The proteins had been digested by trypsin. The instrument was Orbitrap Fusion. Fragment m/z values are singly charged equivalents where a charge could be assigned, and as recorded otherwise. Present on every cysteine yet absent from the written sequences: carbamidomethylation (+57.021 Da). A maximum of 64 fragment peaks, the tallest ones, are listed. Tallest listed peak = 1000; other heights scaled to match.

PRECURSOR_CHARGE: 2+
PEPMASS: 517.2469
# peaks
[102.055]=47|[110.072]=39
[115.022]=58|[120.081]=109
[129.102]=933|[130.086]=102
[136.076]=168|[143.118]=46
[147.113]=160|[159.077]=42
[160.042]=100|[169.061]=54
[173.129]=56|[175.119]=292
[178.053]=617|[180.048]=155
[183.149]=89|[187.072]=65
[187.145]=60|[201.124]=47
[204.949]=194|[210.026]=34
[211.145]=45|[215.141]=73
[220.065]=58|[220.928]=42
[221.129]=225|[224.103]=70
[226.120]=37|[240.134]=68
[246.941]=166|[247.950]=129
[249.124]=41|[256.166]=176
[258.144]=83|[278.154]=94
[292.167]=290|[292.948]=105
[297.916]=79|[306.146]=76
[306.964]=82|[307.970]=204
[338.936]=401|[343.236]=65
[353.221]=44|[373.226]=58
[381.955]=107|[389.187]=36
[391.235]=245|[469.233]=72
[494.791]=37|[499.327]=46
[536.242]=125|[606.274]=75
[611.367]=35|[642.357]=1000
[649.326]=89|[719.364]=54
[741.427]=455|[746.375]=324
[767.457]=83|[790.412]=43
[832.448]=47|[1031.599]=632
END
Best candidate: EGTPLEEMK
Confidence in the match: 90%
Modified residues: none; Calculated monoisotopic mass: 1032.4798 Da; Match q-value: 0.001; Observed mass: 1032.479 Da; Stretches of unproven order: E1-G2
Annotated peaks:
129.102 → y1-H2O
746.375 → y6
147.113 → y1
536.242 → y4
130.086 → y1-NH3
278.154 → y2
649.326 → y5
187.072 → b2
169.061 → b2-H2O
102.055 → a1
159.077 → a2
389.187 → y3-H2O